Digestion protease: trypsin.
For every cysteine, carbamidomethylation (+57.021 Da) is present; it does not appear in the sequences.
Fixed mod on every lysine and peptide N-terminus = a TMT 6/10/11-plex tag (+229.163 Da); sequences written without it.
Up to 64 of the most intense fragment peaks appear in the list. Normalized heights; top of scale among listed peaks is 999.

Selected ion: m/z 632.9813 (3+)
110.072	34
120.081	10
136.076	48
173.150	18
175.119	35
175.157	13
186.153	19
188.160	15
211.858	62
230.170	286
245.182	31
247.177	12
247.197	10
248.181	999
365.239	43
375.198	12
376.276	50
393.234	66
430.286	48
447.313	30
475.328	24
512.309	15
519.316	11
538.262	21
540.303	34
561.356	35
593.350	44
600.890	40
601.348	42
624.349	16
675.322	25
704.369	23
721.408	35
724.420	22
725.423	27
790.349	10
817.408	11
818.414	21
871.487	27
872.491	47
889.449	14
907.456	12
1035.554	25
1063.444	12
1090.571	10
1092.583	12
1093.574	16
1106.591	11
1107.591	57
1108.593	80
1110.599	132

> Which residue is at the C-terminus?
The residue is arginine (R).

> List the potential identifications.
- SLYQLTGDDHYAER: 0.99

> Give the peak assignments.
175.119 y1; 375.198 y3; 538.262 y4; 675.322 y5; 790.349 y6; 1063.444 y9; 430.286 b2; 593.350 b3; 721.408 b4; 1107.591 b8; 1090.571 b8-NH3; 110.072 imm H; 136.076 imm Y; 230.170 tag ion

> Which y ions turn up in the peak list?
y1, y3, y4, y5, y6 and y9.

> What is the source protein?
Phycocyanobilin lyase subunit alpha (cpcE, Q44115), residues 180 to 193.